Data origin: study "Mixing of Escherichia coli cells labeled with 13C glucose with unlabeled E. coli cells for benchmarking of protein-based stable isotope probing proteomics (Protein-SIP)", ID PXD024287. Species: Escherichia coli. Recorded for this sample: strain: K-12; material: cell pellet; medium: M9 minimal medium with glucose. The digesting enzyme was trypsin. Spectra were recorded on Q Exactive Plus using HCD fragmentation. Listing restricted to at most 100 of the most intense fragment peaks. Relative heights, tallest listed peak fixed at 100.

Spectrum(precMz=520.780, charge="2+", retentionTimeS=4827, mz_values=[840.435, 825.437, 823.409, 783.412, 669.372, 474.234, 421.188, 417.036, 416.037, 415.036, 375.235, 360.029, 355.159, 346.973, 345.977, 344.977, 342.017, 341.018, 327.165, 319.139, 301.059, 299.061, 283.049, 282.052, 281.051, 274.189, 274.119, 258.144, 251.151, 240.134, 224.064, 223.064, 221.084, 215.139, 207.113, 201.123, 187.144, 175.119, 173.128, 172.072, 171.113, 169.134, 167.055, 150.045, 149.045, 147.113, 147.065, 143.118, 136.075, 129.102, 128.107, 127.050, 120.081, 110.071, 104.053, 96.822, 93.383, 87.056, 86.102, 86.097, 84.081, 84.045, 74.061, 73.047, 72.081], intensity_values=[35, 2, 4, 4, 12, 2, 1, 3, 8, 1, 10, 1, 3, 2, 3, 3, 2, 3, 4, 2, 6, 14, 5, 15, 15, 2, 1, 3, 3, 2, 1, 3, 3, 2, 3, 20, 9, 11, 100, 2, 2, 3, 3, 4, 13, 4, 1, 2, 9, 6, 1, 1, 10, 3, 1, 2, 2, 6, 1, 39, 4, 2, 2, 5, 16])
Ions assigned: {"175.119": "y1", "274.189": "y2", "375.235": "y3", "669.372": "y5", "783.412": "y6", "840.435": "y7", "201.123": "b2", "258.144": "b3", "823.409": "y7-NH3", "240.134": "b3-H2O", "355.159": "b4-NH3", "173.128": "a2", "143.118": "internal LG-CO", "171.113": "internal LG", "172.072": "internal GN", "319.139": "internal GNF", "72.081": "Imm-V", "74.061": "Imm-T", "86.097": "Imm-L/I", "87.056": "Imm-N", "120.081": "Imm-F"}
Sequences that fit:
* SLGNFFTVR (99%)
Modifications: none
Chemical formula: C48H73N13O13
Theoretical neutral mass: 1039.5451 Da
Share of listed intensity explained: 62%
Backbone bonds with an ion: 6 of 8
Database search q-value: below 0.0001
Protein: Cysteine--tRNA ligase (cysS, Q8XCT9)
Protein's organism: Escherichia coli
Observed mass: 1039.545 Da